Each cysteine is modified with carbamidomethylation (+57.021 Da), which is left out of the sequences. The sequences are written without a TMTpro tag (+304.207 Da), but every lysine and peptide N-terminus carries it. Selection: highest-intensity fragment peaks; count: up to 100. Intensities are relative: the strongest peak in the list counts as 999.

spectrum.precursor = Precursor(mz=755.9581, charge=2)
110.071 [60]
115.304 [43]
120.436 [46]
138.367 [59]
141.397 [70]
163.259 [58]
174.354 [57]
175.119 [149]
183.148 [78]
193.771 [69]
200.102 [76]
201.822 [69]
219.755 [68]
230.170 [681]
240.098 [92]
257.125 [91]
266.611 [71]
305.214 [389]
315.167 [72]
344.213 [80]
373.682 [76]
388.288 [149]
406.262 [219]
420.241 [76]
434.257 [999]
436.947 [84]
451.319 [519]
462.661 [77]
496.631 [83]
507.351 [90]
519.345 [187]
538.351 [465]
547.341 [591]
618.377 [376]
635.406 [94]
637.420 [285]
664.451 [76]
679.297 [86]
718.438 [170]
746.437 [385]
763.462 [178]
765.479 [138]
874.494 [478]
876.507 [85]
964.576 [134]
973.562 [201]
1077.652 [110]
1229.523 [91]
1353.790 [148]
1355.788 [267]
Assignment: ELAQQVSK
Estimated confidence: very high
Other possibilities: none in contention
PTMs: only the fixed ones
Chemical formula: C54[13C]14H117N13[15N]4O20
Bond coverage: 7 of 7
Protein match: ATP-dependent RNA helicase DDX51 (Ddx51, Q6P9R1)
Protein positions: 264-271
Organism: Mus musculus
Precursor neutral mass: 1509.902 Da
Order not fixed by the main ion series: none
Annotated peaks: 434.257: b1 | 547.341: b2 | 451.319: y1 | 874.494: b5 | 538.351: y2 | 305.214: cleaved tag | 746.437: b4 | 618.377: b3 | 637.420: y3 | 406.262: a1 | 973.562: b6 | 519.345: a2 | 718.438: a4 | 765.479: y4 | 964.576: y6 | 1077.652: y7 | 257.125: int QQ | 876.507: y5-NH3 | 200.102: int AQ | 315.167: int QVS

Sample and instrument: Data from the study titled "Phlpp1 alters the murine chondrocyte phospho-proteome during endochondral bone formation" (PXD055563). Sample from Mus musculus. Cell lysis in SDS/TEAB, S-trap trypsin digestion, TMTpro labelling, basic pH fractionation into 12 concatenated fractions; part analysed as total proteome, rest Fe-NTA phosphopeptide enriched; nanoLC C18 120 min gradient, Orbitrap Eclipse DDA. Experimental condition: material: chondrocytes; extract: total protein (unenriched); fraction: 04. Protease for the digest: trypsin.